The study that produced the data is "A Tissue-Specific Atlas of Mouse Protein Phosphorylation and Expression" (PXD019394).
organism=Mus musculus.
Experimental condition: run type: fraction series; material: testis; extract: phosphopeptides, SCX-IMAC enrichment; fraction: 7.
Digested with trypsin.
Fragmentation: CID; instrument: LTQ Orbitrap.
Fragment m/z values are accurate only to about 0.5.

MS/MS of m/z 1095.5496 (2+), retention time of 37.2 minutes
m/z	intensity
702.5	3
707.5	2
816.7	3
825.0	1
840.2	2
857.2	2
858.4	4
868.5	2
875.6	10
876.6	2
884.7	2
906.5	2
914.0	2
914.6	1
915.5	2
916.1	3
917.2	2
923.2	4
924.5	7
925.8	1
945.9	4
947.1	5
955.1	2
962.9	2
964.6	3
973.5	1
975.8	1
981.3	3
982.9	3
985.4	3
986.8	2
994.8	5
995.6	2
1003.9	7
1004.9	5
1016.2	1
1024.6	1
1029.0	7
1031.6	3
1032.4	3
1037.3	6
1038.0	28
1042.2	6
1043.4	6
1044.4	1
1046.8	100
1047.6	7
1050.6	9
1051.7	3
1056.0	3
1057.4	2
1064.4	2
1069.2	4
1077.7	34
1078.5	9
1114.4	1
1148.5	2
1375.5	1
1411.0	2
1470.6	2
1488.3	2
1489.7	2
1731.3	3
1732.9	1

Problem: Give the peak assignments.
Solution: 702.5: y6; 924.5: y17 2+; 868.5: b10; 875.6: y17-H3PO4 2+; 964.6: b11-NH3; 1050.6: b12-H3PO4; 923.2: b19-H3PO4 2+; 1046.8: parent-H3PO4 2+; 1051.7: b12-H3PO4 isotope

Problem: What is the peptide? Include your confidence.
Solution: IAGTPGTGGRLS(ph)PENNQVLTK
ID confidence: 0.98

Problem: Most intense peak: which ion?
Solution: The ion observed at m/z 1046.8 is parent-H3PO4 2+. It represents the whole peptide after loss of phosphoric acid.